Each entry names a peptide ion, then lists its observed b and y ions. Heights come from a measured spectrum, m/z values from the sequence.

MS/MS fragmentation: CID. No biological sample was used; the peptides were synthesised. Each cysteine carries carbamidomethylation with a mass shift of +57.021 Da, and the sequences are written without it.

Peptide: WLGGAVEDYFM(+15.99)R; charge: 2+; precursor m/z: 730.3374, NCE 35
- [300.171, 13] b2
- [322.154, 3] y2
- [357.192, 4] b3
- [414.214, 3] b4
- [469.223, 10] y3
- [485.251, 12] b5
- [580.756, 5] y10²⁺
- [584.319, 19] b6
- [632.286, 18] y4
- [637.298, 8] y11²⁺
- [713.362, 12] b7
- [747.313, 25] y5
- [828.389, 8] b8
- [876.356, 61] y6
- [975.424, 43] y7
- [991.452, 3] b9
- [1046.461, 10] y8
- [1103.483, 12] y9
- [1138.520, 1] b10
- [1160.504, 100] y10
- [1273.588, 4] y11
- [1285.556, 2] b11

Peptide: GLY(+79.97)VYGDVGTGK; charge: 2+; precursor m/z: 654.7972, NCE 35
- [204.134, 2] y2
- [305.182, 5] y3
- [362.203, 21] y4
- [414.142, 74] b3
- [461.272, 22] y5
- [513.211, 55] b4
- [569.744, 11] y10²⁺
- [576.299, 15] y6
- [626.286, 9] y11²⁺
- [633.320, 89] y7
- [676.274, 40] b5
- [733.296, 11] b6
- [796.384, 100] y8
- [848.323, 13] b7
- [895.452, 61] y9
- [947.391, 23] b8
- [1004.412, 5] b9
- [1105.460, 5] b10
- [1138.482, 33] y10
- [1162.482, 2] b11

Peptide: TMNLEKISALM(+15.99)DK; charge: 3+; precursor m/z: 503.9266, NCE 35
- [205.091, 11] y3²⁺
- [233.095, 12] b2
- [261.633, 2] y4²⁺
- [262.140, 2] y2
- [340.668, 11] y6²⁺
- [347.138, 1] b3
- [359.184, 2] b6²⁺
- [397.210, 6] y7²⁺
- [409.175, 7] y3
- [415.726, 8] b7²⁺
- [459.242, 6] b8²⁺
- [460.222, 6] b4
- [461.257, 8] y8²⁺
- [494.760, 12] b9²⁺
- [522.259, 17] y4
- [525.779, 2] y9²⁺
- [551.302, 6] b10²⁺
- [582.321, 7] y10²⁺
- [589.265, 2] b5
- [593.296, 18] y5
- [624.820, 8] b11²⁺
- [639.342, 100] y11²⁺
- [680.328, 31] y6
- [682.333, 6] b12²⁺
- [704.862, 2] y12²⁺
- [717.360, 7] b6
- [793.412, 3] y7
- [830.444, 5] b7

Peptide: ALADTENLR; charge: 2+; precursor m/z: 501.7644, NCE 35
- [175.119, 3] y1
- [185.128, 27] b2
- [256.166, 9] b3
- [288.203, 3] y2
- [371.193, 9] b4
- [402.246, 8] y3
- [409.704, 12] y7²⁺
- [466.246, 7] y8²⁺
- [472.240, 6] b5
- [531.289, 11] y4
- [601.283, 4] b6
- [632.336, 17] y5
- [715.326, 2] b7
- [747.363, 31] y6
- [818.400, 100] y7
- [828.410, 3] b8

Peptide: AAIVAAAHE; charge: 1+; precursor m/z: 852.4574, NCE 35
- [285.119, 27] y2
- [355.234, 1] b4
- [356.156, 26] y3
- [426.271, 10] b5
- [427.194, 22] y4
- [497.308, 35] b6
- [498.231, 25] y5
- [568.345, 48] b7
- [597.299, 17] y6
- [705.404, 100] b8
- [710.383, 7] y7
- [781.420, 2] y8

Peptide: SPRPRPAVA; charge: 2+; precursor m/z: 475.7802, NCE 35
- [185.092, 4] b2
- [189.123, 5] y2
- [297.677, 12] b5²⁺
- [305.687, 12] y6²⁺
- [341.193, 16] b3
- [346.204, 8] b6²⁺
- [357.213, 20] y4
- [381.722, 37] b7²⁺
- [383.738, 14] y7²⁺
- [431.256, 53] b8²⁺
- [432.264, 40] y8²⁺
- [438.246, 3] b4
- [594.347, 21] b5
- [610.367, 100] y6

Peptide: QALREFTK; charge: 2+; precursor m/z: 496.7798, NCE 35
- [248.160, 25] y2
- [395.229, 75] y3
- [423.727, 75] b7²⁺
- [598.331, 50] b5
- [745.399, 50] b6
- [793.457, 50] y6
- [846.447, 100] b7
- [864.494, 25] y7

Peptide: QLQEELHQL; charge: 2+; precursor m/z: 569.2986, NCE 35
- [242.150, 26] b2
- [260.160, 12] y2
- [370.208, 13] b3
- [384.698, 3] y6²⁺
- [397.219, 100] y3
- [439.722, 35] b7²⁺
- [448.727, 21] y7²⁺
- [499.251, 5] b4
- [503.751, 28] b8²⁺
- [505.269, 6] y8²⁺
- [510.303, 70] y4
- [628.294, 7] b5
- [639.346, 77] y5
- [741.378, 12] b6
- [768.389, 75] y6
- [878.437, 11] b7
- [896.447, 40] y7
- [1009.531, 2] y8

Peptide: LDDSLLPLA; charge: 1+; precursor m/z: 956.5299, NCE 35
- [300.192, 9] y3
- [344.145, 2] b3
- [413.276, 16] y4
- [431.177, 4] b4
- [526.360, 9] y5
- [544.261, 25] b5
- [657.345, 100] b6
- [728.419, 2] y7
- [754.398, 4] b7
- [867.482, 30] b8

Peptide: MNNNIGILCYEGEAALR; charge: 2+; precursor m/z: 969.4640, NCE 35
- [288.203, 2] y2
- [359.240, 3] y3
- [360.134, 1] b3
- [430.277, 6] y4
- [474.177, 4] b4
- [559.320, 4] y5
- [587.261, 18] b5
- [616.341, 16] y6
- [644.282, 2] b6
- [745.384, 11] y7
- [757.366, 9] b7
- [789.901, 2] y14²⁺
- [846.922, 7] y15²⁺
- [870.450, 6] b8
- [903.944, 2] y16²⁺
- [908.447, 20] y8
- [1030.481, 3] b9
- [1068.478, 56] y9
- [1181.562, 89] y10
- [1193.544, 2] b10
- [1294.646, 11] y11
- [1322.587, 5] b11
- [1351.667, 100] y12
- [1464.752, 10] y13
- [1508.651, 3] b13
- [1578.794, 3] y14
- [1579.688, 4] b14
- [1650.725, 2] b15
- [1763.809, 4] b16

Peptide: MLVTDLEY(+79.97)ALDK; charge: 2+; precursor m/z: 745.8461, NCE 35
- [245.132, 21] b2
- [262.140, 13] y2
- [344.200, 16] b3
- [375.224, 7] y3
- [409.670, 3] y6²⁺
- [445.248, 5] b4
- [446.261, 10] y4
- [466.212, 2] y7²⁺
- [560.275, 16] b5
- [574.250, 46] y9²⁺
- [623.784, 34] y10²⁺
- [673.359, 29] b6
- [680.326, 18] y11²⁺
- [689.291, 43] y5
- [802.401, 5] b7
- [818.333, 32] y6
- [931.417, 34] y7
- [1045.431, 13] b8
- [1046.444, 41] y8
- [1116.468, 21] b9
- [1147.492, 100] y9
- [1229.552, 29] b10
- [1246.560, 42] y10
- [1344.579, 12] b11
- [1359.644, 7] y11